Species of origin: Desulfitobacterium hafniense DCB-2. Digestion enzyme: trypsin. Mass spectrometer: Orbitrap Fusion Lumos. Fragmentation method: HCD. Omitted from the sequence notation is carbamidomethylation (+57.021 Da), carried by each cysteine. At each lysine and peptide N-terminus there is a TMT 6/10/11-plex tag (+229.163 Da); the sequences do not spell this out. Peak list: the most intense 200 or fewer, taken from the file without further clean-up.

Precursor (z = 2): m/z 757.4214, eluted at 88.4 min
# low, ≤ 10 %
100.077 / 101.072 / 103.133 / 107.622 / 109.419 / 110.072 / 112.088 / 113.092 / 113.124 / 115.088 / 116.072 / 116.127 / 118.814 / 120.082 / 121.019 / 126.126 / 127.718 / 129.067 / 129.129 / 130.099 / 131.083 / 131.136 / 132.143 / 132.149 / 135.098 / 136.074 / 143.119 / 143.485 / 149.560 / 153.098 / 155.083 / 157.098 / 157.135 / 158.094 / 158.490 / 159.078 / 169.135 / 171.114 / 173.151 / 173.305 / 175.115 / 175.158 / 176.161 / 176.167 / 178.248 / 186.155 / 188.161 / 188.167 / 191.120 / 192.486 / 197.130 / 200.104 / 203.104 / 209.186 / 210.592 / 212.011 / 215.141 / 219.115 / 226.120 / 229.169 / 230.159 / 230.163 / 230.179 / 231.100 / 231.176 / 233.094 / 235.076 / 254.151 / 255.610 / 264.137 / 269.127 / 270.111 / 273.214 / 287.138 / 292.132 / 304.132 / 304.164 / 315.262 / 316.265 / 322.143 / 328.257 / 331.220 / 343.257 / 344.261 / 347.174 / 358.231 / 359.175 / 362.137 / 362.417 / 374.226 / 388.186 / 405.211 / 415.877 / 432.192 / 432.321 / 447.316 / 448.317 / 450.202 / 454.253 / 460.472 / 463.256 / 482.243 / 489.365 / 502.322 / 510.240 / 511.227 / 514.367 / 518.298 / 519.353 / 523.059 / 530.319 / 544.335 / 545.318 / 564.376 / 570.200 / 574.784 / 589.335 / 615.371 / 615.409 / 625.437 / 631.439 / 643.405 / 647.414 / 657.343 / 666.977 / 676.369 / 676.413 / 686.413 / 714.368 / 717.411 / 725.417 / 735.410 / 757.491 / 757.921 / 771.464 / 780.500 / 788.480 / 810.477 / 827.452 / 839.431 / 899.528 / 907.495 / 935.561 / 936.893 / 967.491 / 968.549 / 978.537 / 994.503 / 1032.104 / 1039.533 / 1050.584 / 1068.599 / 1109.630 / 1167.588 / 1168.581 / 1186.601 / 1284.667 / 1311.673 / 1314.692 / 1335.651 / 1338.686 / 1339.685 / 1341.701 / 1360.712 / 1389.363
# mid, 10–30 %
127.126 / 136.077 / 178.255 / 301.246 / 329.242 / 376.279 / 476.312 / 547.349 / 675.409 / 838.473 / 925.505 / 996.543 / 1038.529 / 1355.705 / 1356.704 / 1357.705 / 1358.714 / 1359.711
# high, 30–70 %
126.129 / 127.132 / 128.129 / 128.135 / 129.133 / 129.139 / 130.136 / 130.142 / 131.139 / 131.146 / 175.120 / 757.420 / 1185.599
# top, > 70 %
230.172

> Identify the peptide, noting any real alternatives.
VFAQYSALTER (99%)

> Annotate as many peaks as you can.
101.072: imm(Q), 112.088: imm(R-NH3), 120.082: imm(F), 126.126: tag reporter, 126.129: tag reporter, 127.126: tag reporter, 127.132: tag reporter, 128.129: tag reporter, 128.135: tag reporter, 129.129: tag reporter, 129.133: tag reporter, 129.139: tag reporter, 130.136: tag reporter, 130.142: tag reporter, 131.083: internal SA-CO, 131.136: tag reporter, 131.139: tag reporter, 131.146: tag reporter, 132.143: tag reporter isotope, 132.149: tag reporter isotope, 136.077: imm(Y), 158.094: y1-NH3, 159.078: internal SA, 175.120: y1, 191.120: internal FA-CO, 197.130: internal LT-H2O, 200.104: internal AQ, 203.104: internal TE-CO, 215.141: internal LT, 219.115: internal FA, 230.172: tag ion, 231.100: internal TE, 231.176: tag ion isotope, 264.137: internal QY-CO, 287.138: y2-NH3, 292.132: internal QY, 301.246: a1, 304.132: internal YSA-H2O, 304.164: y2, 322.143: internal YSA, 329.242: b1, 347.174: internal FAQ, 388.186: y3-NH3, 405.211: y3, 448.317: a2, 450.202: internal AQYS, 476.312: b2, 510.240: internal FAQY, 518.298: y4, 519.353: a3, 547.349: b3, 589.335: y5, 647.414: a4, 675.409: b4, 676.369: y6, 676.413: b4 isotope, 757.420: parent²⁺, 757.921: parent²⁺ isotope, 810.477: a5, 838.473: b5, 839.431: y7, 907.495: b6-H2O, 925.505: b6, 967.491: y8, 968.549: a7, 978.537: b7-H2O, 996.543: b7, 1038.529: y9, 1039.533: y9 isotope, 1109.630: b8, 1167.588: y10-H2O, 1168.581: y10-H2O isotope, 1185.599: y10, 1186.601: y10 isotope

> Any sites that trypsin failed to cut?
It has none.

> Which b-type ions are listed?
b1, b2, b3, b4, b5, b6, b7 and b8.